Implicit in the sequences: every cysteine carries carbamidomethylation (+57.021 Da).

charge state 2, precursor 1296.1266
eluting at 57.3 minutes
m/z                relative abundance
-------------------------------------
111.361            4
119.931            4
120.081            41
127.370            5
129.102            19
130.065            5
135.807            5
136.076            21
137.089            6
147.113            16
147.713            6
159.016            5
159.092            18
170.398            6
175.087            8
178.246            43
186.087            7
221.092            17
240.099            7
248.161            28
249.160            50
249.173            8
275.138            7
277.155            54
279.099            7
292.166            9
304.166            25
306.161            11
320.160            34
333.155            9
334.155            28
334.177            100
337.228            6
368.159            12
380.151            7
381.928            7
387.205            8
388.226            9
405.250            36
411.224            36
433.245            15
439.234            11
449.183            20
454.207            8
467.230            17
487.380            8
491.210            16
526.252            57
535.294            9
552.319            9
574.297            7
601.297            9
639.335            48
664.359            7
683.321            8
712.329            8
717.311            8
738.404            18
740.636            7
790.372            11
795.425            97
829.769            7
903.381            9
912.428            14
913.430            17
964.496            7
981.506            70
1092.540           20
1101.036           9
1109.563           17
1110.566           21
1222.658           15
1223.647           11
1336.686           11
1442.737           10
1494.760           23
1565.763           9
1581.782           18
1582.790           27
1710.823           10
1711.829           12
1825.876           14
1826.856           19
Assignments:
* 120.08 = imm. F
* 129.10 = y1-H2O
* 136.08 = imm. Y
* 147.11 = y1
* 159.09 = imm. W
* 221.09 = internal YG
* 248.16 = y2
* 249.16 = a2
* 277.16 = b2
* 279.10 = internal DY
* 304.17 = internal GVF
* 306.16 = internal FW-CO
* 320.16 = internal YGV
* 334.16 = internal FW
* 334.18 = b3
* 405.25 = a4
* 411.22 = y3
* 433.25 = b4
* 449.18 = internal FWD
* 467.23 = internal YGVF
* 526.25 = y4
* 639.34 = y5
* 738.40 = y6
* 795.43 = y7
* 913.43 = y16²⁺
* 981.51 = y8
* 1092.54 = y9-NH3
* 1109.56 = y9
* 1110.57 = y9+i
* 1222.66 = y10
* 1336.69 = y11
* 1494.76 = y13
* 1581.78 = y14
* 1582.79 = y14+i
* 1710.82 = y15
* 1711.83 = y15+i
* 1825.88 = y16
Candidate: IYGVFWDESGTNLQWGVIDYTK (0.99)
Mods: none; Calculated monoisotopic mass: 2590.2380 Da; Precursor mass error: +0.2 ppm; Bonds covered: 18 of 21; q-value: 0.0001; Observed mass: 2590.239 Da; Order not fixed by the main ion series: I1-Y2, F5-W6, G10-T11

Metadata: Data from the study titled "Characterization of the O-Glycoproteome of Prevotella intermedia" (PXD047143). Sample origin: Prevotella intermedia ATCC 25611 = DSM 20706. The sample: strain: ATCC 25611. The peptides come from proteins digested with trypsin. The instrument used was Orbitrap Fusion Lumos.